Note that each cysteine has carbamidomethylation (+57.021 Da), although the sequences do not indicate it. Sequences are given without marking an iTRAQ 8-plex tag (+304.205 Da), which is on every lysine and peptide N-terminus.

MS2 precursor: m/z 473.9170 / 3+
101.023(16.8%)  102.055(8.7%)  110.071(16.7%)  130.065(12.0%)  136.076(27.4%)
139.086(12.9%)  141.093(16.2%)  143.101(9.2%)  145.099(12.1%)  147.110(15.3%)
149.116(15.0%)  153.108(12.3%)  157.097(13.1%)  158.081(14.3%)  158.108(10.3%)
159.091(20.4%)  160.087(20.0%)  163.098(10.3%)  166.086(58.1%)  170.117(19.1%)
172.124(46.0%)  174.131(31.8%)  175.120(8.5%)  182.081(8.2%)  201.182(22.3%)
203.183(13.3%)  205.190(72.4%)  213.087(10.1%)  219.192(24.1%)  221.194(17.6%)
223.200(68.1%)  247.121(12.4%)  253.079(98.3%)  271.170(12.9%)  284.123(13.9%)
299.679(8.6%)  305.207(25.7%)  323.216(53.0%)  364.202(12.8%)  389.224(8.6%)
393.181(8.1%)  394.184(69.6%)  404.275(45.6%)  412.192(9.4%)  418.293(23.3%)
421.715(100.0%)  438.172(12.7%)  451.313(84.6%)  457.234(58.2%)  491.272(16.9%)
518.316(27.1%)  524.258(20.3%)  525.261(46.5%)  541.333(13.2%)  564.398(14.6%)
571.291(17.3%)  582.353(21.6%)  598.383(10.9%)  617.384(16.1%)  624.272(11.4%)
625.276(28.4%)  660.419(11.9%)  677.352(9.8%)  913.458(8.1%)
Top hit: VHGEDAIDIF
Estimated probability: 99%
Modifications: only the fixed ones | Precursor error: -4.0 ppm | Intensity explained: 24% | Cleavages seen: 8 of 9 | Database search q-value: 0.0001 | Protein: Protein containing Polysaccharide lyase family 8, central (C7M84_023750, A0A423U2Y7) | Taxon: Penaeus vannamei | Measured neutral mass: 1418.729 Da
Labelled peaks: 102.055 = immonium E | 110.071 = immonium H | 166.086 = y1 | 271.170 = b2^2 | 299.679 = b3^2 | 305.207 = cleaved tag | 364.202 = b4^2 | 404.275 = b1 | 421.715 = b5^2 | 457.234 = b6^2 | 541.333 = b2 | 571.291 = b8^2 | 913.458 = b6

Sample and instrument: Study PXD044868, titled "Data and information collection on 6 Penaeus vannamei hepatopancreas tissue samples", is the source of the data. Biological source: Penaeus vannamei. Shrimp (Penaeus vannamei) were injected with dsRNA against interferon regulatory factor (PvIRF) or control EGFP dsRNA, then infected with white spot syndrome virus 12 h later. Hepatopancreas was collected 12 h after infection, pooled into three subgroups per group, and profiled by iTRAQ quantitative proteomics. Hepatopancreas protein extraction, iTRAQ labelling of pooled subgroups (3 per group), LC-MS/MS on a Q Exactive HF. Recorded for this sample: material: hepatopancreas; treatment: white spot syndrome virus infection; time: 12 h post infection. Protein cleavage by trypsin. The mass spectrometer was Q Exactive HF.